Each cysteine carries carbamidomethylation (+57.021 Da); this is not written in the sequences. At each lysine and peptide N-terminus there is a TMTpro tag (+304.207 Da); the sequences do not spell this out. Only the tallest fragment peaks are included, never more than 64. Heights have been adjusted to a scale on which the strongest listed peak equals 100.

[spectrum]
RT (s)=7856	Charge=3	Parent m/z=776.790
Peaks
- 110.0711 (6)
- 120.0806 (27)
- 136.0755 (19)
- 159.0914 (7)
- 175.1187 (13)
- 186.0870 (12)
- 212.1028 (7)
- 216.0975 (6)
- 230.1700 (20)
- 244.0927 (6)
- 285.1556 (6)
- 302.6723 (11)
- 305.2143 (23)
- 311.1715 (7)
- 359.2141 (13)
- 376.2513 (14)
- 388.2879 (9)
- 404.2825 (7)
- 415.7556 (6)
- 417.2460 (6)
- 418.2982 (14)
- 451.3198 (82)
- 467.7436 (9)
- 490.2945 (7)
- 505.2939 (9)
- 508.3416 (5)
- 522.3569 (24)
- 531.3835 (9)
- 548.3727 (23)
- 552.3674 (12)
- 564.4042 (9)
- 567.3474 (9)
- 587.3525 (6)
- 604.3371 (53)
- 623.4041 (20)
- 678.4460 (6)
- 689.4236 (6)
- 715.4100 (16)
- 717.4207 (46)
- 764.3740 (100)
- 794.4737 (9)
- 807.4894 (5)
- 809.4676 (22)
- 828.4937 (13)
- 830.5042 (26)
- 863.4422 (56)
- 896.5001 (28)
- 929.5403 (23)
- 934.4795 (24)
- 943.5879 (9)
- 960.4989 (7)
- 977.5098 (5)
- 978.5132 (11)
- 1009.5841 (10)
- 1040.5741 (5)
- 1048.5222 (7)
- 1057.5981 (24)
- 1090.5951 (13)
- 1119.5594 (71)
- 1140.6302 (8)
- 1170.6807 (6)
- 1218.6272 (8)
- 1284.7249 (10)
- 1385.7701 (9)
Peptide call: GQNLLLTNLQTIQGILER, 99%
Molecular formula: C96[13C]7H179N27[15N]2O31; Calculated monoisotopic mass: 2327.3497 Da; Matched intensity: 28%; Bond coverage: 14 of 17; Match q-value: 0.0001; Protein: Nucleoprotein TPR (Tpr, F6ZDS4); Protein positions: 885-902; Organism: Mus musculus
Peak identities: 175.12 = y1, 305.21 = whole tag, 417.25 = y3, 490.29 = b2, 587.35 = y5, 604.34 = b3, 689.42 = a4, 715.41 = y6, 717.42 = b4, 828.49 = y7, 830.50 = b5, 929.54 = y8, 943.59 = b6, 1040.57 = y9-NH3, 1057.60 = y9, 1170.68 = y10, 1284.72 = y11, 1385.77 = y12
Probable second peptide in the scan: ILDDDTIITTLENLK, charge 3, m/z 775.79; its peaks: 451.32 = y1, 531.38 = b2, 564.40 = y2, 678.45 = y3, 807.49 = y4, 977.51 = b6, 1090.60 = b7

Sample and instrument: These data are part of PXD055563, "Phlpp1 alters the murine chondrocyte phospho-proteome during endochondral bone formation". The sample under study is from Mus musculus. Experimental condition: material: chondrocytes; extract: total protein (unenriched); fraction: 07. The proteins were cleaved with trypsin. Acquired on Orbitrap Fusion Lumos.